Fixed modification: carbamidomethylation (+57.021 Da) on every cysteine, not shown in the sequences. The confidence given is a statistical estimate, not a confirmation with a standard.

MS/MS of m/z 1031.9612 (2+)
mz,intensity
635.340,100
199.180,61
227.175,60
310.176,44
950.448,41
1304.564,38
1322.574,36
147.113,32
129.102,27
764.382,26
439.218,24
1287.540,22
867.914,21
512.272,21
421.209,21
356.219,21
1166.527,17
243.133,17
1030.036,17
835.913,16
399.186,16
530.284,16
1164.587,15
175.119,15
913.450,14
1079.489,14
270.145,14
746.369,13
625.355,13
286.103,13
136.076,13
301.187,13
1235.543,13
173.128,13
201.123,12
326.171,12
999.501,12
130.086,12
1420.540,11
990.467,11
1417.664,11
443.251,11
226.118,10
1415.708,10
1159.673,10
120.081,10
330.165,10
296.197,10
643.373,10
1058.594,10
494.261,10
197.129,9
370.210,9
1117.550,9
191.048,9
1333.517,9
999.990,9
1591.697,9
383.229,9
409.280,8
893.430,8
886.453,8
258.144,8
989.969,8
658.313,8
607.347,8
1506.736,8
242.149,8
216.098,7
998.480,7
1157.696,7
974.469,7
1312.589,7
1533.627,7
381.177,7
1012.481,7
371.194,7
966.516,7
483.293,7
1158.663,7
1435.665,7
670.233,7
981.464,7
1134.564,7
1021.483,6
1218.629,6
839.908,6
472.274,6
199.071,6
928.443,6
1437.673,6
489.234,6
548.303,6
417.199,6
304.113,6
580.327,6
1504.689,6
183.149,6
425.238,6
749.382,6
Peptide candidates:
1) LLESSLSS(ph)SEGEEPVEYK (0.95)
PTMs: phosphorylation on S8; Share of listed intensity explained: 58%; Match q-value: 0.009; Protein's organism: Homo sapiens; Neutral mass: 2061.908 Da; Order not fixed by the main ion series: P14-V15
Assigned peaks:
mz,ion
129.102,y1-H2O+
130.086,y1-NH3+
136.076,Y immonium
147.113,y1+
173.128,internal SL-CO
197.129,internal PV
199.180,a2+
201.123,internal SL
227.175,b2+
243.133,internal LE
286.103,internal ESS-H2O
304.113,internal ESS
310.176,y2+
326.171,internal EPV
330.165,internal LES
356.219,b3+
417.199,internal LESS
421.209,y3-H2O+
425.238,b4-H2O+
439.218,y3+
443.251,b4+
489.234,internal PVEY
512.272,b5-H2O+
530.284,b5+
625.355,b6-H2O+
635.340,y5+
643.373,b6+
746.369,y6-H2O+
764.382,y6+
886.453,b9-H3PO4+
893.430,y7+
950.448,y8+
1079.489,y9+
1166.527,y10+
1235.543,y11-H3PO4+
1322.574,y12-H3PO4+
1333.517,y11+
1420.540,y12+
1435.665,y13-H3PO4+
1533.627,y13+

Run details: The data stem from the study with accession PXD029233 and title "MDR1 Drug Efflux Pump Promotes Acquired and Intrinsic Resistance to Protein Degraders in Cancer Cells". This sample is of Homo sapiens origin. Sample details: strain: SUM159; material: cancer cells; resistance: MZ1-resistant; extract: total proteome. Protease used: trypsin. Peptides were fragmented with HCD.